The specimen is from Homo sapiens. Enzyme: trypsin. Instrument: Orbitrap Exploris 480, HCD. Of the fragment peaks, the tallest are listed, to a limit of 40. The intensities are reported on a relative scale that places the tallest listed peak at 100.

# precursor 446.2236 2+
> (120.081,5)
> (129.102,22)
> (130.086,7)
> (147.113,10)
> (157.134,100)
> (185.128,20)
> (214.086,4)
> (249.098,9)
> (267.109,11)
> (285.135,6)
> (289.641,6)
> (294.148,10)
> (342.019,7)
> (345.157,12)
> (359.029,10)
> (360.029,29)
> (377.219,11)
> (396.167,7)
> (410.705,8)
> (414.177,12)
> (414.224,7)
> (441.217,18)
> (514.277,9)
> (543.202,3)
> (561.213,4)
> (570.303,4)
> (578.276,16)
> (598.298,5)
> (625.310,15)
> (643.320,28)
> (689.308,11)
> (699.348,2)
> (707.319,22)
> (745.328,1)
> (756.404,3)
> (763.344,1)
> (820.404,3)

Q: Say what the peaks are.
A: 120.081 -> F immonium, 129.102 -> y1-H2O, 130.086 -> y1-NH3, 147.113 -> y1, 157.134 -> a2, 185.128 -> b2, 249.098 -> int. EH-H2O, 267.109 -> int. EH, 285.135 -> int. HF, 289.641 -> y4++, 294.148 -> y2, 345.157 -> y5-H2O++, 377.219 -> y3-CH4SO, 396.167 -> int. EHF-H2O, 410.705 -> y6++, 414.177 -> int. EHF, 414.224 -> precursor-CH4SO++, 441.217 -> y3, 514.277 -> y4-CH4SO, 561.213 -> int. EHFM(+15.99), 570.303 -> a5, 578.276 -> y4, 598.298 -> b5, 643.320 -> y5-CH4SO, 689.308 -> y5-H2O, 707.319 -> y5, 745.328 -> b6, 756.404 -> y6-CH4SO, 820.404 -> y6

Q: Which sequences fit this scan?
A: {"AIEHFM(+15.99)K": "near certain, 99%"}